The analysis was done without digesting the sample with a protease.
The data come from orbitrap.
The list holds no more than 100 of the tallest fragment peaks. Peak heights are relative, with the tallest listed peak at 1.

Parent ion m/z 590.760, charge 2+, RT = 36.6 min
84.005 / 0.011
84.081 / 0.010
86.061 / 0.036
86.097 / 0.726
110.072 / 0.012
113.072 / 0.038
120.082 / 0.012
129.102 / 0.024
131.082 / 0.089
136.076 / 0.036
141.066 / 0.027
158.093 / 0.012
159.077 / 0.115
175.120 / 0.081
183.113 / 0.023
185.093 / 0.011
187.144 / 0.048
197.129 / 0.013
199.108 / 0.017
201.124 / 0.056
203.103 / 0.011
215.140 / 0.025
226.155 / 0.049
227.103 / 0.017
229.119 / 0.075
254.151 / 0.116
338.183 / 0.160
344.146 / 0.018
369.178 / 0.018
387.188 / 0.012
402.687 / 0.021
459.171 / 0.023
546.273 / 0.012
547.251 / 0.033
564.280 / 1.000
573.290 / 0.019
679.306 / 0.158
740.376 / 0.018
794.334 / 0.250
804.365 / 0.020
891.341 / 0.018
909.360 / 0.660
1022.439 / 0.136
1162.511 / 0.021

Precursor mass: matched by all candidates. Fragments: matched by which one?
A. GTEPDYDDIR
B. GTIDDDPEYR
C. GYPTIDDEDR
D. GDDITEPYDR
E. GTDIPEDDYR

(B)
The matched b and y ions number 3 for A, 9 for B, 1 for C, 2 for D and 6 for E.

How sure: secure
Ions assigned: {"175.120": "y(1)", "338.183": "y(2)", "564.280": "y(4)", "679.306": "y(5)", "794.334": "y(6)", "909.360": "y(7)", "1022.439": "y(8)", "159.077": "b(2)", "387.188": "b(4)", "158.093": "y(1)-NH3", "546.273": "y(4)-H2O", "547.251": "y(4)-NH3", "891.341": "y(7)-H2O", "141.066": "b(2)-H2O", "254.151": "b(3)-H2O", "369.178": "b(4)-H2O", "131.082": "a(2)", "187.144": "int. TI-CO", "197.129": "int. TI-H2O", "199.108": "int. PE-CO", "201.124": "int. ID-CO", "215.140": "int. TI", "227.103": "int. PE", "229.119": "int. ID", "344.146": "int. IDD", "459.171": "int. IDDD", "86.097": "L/I immonium", "136.076": "Y immonium"}